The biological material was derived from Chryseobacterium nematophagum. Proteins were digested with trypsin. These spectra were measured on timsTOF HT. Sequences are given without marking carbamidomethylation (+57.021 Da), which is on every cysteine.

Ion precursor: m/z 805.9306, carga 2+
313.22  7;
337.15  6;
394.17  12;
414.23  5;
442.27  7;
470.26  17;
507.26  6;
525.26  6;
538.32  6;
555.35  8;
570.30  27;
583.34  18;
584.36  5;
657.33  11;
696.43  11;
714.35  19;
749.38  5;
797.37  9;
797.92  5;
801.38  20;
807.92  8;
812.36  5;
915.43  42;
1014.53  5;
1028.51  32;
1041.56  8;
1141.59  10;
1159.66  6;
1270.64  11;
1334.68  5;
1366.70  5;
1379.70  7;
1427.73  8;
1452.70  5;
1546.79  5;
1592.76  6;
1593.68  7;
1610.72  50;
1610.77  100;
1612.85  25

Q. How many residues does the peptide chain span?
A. A total of 17 residues.

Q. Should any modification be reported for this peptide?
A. Yes. To report: deamidation on Q5.

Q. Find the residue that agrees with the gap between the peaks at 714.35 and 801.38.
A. The step is 87.03; serine (S) has residue mass 87.03 and matches it.

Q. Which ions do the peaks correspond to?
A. 915.43 y10+, 1028.51 y11+, 570.30 y6+, 801.38 y9+, 714.35 y8+, 583.34 b6+, 470.26 b5+, 1270.64 y13+, 696.43 b7+, 657.33 y7+, 1141.59 y12+, 555.35 a6+, 1041.56 b11+, 442.27 a5+, 749.38 y16++

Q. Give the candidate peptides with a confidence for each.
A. LAGVQ(+0.98)ILNSGSPGGSPR
Conf.: 99%

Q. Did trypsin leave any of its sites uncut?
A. None.